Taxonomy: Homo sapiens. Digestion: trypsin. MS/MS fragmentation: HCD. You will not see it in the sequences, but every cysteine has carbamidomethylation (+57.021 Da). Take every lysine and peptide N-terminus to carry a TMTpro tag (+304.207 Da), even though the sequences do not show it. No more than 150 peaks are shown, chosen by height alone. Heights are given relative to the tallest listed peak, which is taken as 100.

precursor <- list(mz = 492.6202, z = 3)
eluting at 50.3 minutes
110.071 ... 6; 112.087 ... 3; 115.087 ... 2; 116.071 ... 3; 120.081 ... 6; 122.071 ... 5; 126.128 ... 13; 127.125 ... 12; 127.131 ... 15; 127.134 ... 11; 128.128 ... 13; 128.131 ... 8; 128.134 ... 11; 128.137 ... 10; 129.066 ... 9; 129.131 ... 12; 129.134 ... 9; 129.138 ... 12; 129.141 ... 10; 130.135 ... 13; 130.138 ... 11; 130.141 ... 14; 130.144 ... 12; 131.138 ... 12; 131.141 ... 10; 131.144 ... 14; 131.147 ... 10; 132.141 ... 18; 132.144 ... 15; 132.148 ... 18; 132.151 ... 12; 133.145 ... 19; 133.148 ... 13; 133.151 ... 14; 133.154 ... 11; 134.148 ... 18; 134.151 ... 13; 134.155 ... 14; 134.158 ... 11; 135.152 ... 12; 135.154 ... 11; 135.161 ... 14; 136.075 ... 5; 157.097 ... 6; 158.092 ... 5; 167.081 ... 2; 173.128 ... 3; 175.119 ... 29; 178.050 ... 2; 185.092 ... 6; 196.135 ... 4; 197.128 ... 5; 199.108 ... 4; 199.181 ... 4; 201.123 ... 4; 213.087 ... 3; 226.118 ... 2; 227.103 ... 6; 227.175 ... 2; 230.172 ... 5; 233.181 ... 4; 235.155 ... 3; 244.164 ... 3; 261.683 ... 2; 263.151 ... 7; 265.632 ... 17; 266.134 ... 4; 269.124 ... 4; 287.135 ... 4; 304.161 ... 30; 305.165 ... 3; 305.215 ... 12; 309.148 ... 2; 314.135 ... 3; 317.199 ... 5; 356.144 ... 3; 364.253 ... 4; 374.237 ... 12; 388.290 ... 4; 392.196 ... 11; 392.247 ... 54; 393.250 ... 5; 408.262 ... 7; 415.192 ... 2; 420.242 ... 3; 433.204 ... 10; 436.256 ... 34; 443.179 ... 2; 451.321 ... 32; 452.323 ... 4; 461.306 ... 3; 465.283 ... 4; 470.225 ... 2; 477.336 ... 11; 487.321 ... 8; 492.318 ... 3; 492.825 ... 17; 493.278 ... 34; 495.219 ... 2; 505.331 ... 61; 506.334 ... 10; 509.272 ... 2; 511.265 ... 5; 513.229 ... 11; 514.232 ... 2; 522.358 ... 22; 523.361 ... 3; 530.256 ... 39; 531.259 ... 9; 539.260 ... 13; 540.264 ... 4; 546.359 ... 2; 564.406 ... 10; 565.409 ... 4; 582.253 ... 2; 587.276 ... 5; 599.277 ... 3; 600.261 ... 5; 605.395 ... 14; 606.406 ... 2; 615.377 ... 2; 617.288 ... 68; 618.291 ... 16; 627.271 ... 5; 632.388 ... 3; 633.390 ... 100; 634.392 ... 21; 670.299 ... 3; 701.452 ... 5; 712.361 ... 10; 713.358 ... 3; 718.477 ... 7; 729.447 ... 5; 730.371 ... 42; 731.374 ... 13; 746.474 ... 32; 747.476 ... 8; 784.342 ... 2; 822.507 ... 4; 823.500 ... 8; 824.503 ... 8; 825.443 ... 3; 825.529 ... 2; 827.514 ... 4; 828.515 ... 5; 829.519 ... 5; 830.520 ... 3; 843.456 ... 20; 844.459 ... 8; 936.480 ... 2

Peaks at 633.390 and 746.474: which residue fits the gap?
Gap 113.084: leucine or isoleucine (L/I), residue mass 113.084.

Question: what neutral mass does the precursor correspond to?
1474.839 Da, the result of (m/z minus 1.00728) times 3.

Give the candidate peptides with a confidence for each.
SLQLLSPEER (near certain)

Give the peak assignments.
R-NH3 immonium 112.087 | reporter ion 126.128 | reporter ion 127.125 | reporter ion 127.131 | reporter ion 127.134 | reporter ion 128.128 | reporter ion 128.131 | reporter ion 128.134 | reporter ion 128.137 | reporter ion 129.131 | reporter ion 129.134 | reporter ion 129.138 | reporter ion 129.141 | reporter ion 130.135 | reporter ion 130.138 | reporter ion 130.141 | reporter ion 130.144 | reporter ion 131.138 | reporter ion 131.141 | reporter ion 131.144 | reporter ion 131.147 | reporter ion 132.141 | reporter ion 132.144 | reporter ion 132.148 | reporter ion 132.151 | reporter ion 133.145 | reporter ion 133.148 | reporter ion 133.151 | reporter ion 133.154 | reporter ion 134.148 | reporter ion 134.151 | reporter ion 134.155 | reporter ion 134.158 | reporter ion 135.152 | reporter ion 135.154 | reporter ion 135.161 | int SP-CO 157.097 | y1-NH3 158.092 | int SP-H2O 167.081 | int LS-CO 173.128 | y1 175.119 | int SP 185.092 | int PE-CO 199.108 | int LL-CO 199.181 | int LS 201.123 | int PE 227.103 | int LL 227.175 | y4++ 265.632 | y4++ iso1 266.134 | y2-NH3 287.135 | y2 304.161 | y2 iso1 305.165 | tag ion 305.215 | y5++ 309.148 | int SPE 314.135 | int PEE 356.144 | a1 364.253 | b1 392.247 | b1 iso1 393.250 | y3-H2O 415.192 | y3 433.204 | int SPEE 443.179 | a2 477.336 | b2-H2O 487.321 | b2 505.331 | b2 iso1 506.334 | y4-NH3 513.229 | y4-NH3 iso1 514.232 | y4 530.256 | y4 iso1 531.259 | y5-H2O 599.277 | y5-NH3 600.261 | a3 605.395 | b3-H2O 615.377 | y5 617.288 | y5 iso1 618.291 | b3 633.390 | b3 iso1 634.392 | y6-H2O 712.361 | y6-H2O iso1 713.358 | a4 718.477 | b4-NH3 729.447 | y6 730.371 | y6 iso1 731.374 | b4 746.474 | b4 iso1 747.476 | y7-H2O 825.443 | y7 843.456 | y7 iso1 844.459

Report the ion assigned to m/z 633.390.
That peak, m/z 633.390, is b3: the first 3 residues (SLQ), charge 1+.